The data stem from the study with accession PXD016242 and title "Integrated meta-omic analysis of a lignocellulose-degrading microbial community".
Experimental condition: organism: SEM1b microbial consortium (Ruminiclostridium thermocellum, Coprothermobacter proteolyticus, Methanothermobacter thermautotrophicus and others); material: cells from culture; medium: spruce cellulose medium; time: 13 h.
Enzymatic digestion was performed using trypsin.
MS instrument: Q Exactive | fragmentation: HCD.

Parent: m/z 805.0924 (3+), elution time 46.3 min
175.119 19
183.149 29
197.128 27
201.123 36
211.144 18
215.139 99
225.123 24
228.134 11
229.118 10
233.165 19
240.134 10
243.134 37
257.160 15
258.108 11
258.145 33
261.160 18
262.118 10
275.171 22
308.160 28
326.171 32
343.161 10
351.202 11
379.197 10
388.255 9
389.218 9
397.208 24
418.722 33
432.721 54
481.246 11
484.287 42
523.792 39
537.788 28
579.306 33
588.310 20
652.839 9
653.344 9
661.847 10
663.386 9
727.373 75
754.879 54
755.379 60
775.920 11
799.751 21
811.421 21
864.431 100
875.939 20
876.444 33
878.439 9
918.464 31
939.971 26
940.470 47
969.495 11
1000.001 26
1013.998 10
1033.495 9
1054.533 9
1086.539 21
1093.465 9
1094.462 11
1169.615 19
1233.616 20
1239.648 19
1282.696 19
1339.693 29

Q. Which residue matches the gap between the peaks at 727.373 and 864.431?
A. The peaks are 137.058 apart, matching histidine (H) with residue mass 137.059.

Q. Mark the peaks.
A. y2-H2O (257.160), y2-NH3 (258.145), y2 (275.171), y3 (388.255), int. QFL (389.218), b7++ (432.721), b8++ (481.246), b4 (484.287), b9++ (537.788), b10-H2O++ (579.306), b10++ (588.310), b11-H2O++ (652.839), b11-H2O++ isotope (653.344), b11++ (661.847), y5 (663.386), b6 (727.373), b13++ (754.879), b13++ isotope (755.379), b14++ (811.421), b7 (864.431), b15++ (875.939), b15++ isotope (876.444), b16++ (939.971), b16++ isotope (940.470), y17-H2O++ (1013.998), y11 (1339.693)

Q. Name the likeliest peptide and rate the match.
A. RVLDQDHPLTFADLEQFLQK
Match probability: 99%
Other possibilities: none in contention

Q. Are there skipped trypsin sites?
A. 1 left uncut: after R1.